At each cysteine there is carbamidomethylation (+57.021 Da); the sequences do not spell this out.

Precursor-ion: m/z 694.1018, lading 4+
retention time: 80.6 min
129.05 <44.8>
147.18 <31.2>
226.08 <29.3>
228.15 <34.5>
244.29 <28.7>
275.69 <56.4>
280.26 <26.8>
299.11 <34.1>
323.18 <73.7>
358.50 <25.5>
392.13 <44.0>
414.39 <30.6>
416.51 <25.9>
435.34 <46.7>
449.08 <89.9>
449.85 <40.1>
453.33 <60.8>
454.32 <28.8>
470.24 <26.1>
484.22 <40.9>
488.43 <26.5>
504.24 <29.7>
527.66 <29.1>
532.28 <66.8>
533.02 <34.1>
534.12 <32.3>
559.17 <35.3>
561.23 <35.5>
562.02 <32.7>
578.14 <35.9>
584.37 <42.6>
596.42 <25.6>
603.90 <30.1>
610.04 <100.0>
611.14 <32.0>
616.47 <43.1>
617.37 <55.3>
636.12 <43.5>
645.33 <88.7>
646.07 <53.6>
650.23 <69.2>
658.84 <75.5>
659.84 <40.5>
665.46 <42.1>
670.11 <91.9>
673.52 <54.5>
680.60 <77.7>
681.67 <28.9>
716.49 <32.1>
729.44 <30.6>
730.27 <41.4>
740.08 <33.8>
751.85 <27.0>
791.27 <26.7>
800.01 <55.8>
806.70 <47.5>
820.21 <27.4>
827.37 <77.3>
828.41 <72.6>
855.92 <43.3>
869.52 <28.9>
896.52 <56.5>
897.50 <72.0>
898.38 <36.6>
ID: RAPKPPSYPS[+79.9663]PAQPPKS[+79.9663]PLLNNTR
Confidence in the match: good, 90%
Other contenders: RAPKPPS[+79.9663]YPSPAQPPKS[+79.9663]PLLNNTR [speculative, 10%]
The fragments leave the site open.
Chemical formula: C117H191N35O39P2
Bonds covered: 9 of 23
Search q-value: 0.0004
Organism: Saccharomyces cerevisiae
Observed mass: 2772.378 Da
Peak assignments under the best match: 680.60 b13-H3PO4 2+ or y17 3+ | 827.37 y7 | 897.50 b8 | 453.33 b4 | 896.52 y8-H3PO4 | 275.69 b5 2+ | 617.37 y5 | 129.05 a1 | 616.47 b12-H3PO4 2+ | 665.46 b12 2+ | 898.38 b8 13C | 228.15 b2 | 729.44 b13 2+ | 504.24 y4 | 869.52 a8

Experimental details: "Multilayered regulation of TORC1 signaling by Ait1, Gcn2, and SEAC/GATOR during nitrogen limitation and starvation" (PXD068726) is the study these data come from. Sample from Saccharomyces cerevisiae. Proteolysis was carried out with trypsin. The instrument in this experiment was Orbitrap Fusion Lumos. Low-resolution MS/MS; allow 0.5 m/z on fragment masses.